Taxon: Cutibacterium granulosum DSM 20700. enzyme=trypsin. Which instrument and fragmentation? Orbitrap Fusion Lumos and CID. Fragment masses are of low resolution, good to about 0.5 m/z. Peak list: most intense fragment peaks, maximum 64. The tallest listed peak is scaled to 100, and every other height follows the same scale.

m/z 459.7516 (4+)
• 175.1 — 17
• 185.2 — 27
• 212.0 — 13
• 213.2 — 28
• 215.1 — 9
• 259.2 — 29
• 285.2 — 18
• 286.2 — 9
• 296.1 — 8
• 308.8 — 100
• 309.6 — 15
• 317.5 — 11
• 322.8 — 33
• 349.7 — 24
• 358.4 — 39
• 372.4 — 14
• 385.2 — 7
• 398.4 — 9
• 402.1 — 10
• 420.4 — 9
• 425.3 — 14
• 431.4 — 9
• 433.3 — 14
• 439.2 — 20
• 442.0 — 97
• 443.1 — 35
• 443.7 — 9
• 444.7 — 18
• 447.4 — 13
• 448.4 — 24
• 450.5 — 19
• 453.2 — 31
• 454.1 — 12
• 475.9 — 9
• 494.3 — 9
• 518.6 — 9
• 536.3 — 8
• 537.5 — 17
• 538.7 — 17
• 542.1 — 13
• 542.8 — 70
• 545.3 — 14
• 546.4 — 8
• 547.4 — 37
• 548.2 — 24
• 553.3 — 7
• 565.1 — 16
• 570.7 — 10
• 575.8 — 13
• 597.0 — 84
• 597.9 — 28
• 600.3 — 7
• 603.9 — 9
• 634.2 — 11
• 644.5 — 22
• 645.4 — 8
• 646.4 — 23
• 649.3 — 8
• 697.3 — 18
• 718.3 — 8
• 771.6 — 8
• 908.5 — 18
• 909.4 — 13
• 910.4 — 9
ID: RKPYVVGKPNPM(ox)MFR, 90%; alternatively RKPYVVGKPNPMM(ox)FR, 10%
Positional isomers that this scan does not fully resolve.
Modifications: oxidation on M12; Mass error: +4.0 ppm; Intensity explained: 30%; Bonds covered: 9 of 14; Stretches of unproven order: R1-K2, P3-Y4, G7-K8, P9-N10, M13-F14
Peak labels under the best match:
• 175.1 — 17 <y1>
• 185.2 — 27 <?>
• 212.0 — 13 <?>
• 213.2 — 28 <?>
• 215.1 — 9 <?>
• 259.2 — 29 <?>
• 285.2 — 18 <b2>
• 286.2 — 9 <?>
• 296.1 — 8 <?>
• 308.8 — 100 <?>
• 309.6 — 15 <?>
• 317.5 — 11 <?>
• 322.8 — 33 <b5++>
• 349.7 — 24 <?>
• 358.4 — 39 <?>
• 372.4 — 14 <b6++>
• 385.2 — 7 <?>
• 398.4 — 9 <y10+++>
• 402.1 — 10 <?>
• 420.4 — 9 <?>
• 425.3 — 14 <?>
• 431.4 — 9 <?>
• 433.3 — 14 <?>
• 439.2 — 20 <?>
• 442.0 — 97 <?>
• 443.1 — 35 <?>
• 443.7 — 9 <?>
• 444.7 — 18 <?>
• 447.4 — 13 <?>
• 448.4 — 24 <?>
• 450.5 — 19 <?>
• 453.2 — 31 <y3>
• 454.1 — 12 <y3 iso1>
• 475.9 — 9 <?>
• 494.3 — 9 <?>
• 518.6 — 9 <?>
• 536.3 — 8 <?>
• 537.5 — 17 <?>
• 538.7 — 17 <?>
• 542.1 — 13 <?>
• 542.8 — 70 <?>
• 545.3 — 14 <b4>
• 546.4 — 8 <?>
• 547.4 — 37 <y9++>
• 548.2 — 24 <?>
• 553.3 — 7 <?>
• 565.1 — 16 <?>
• 570.7 — 10 <b10++>
• 575.8 — 13 <?>
• 597.0 — 84 <y10++>
• 597.9 — 28 <?>
• 600.3 — 7 <y4>
• 603.9 — 9 <?>
• 634.2 — 11 <?>
• 644.5 — 22 <b5>
• 645.4 — 8 <b5 iso1>
• 646.4 — 23 <y11++>
• 649.3 — 8 <?>
• 697.3 — 18 <y5>
• 718.3 — 8 <?>
• 771.6 — 8 <?>
• 908.5 — 18 <y7>
• 909.4 — 13 <y7 iso1>
• 910.4 — 9 <?>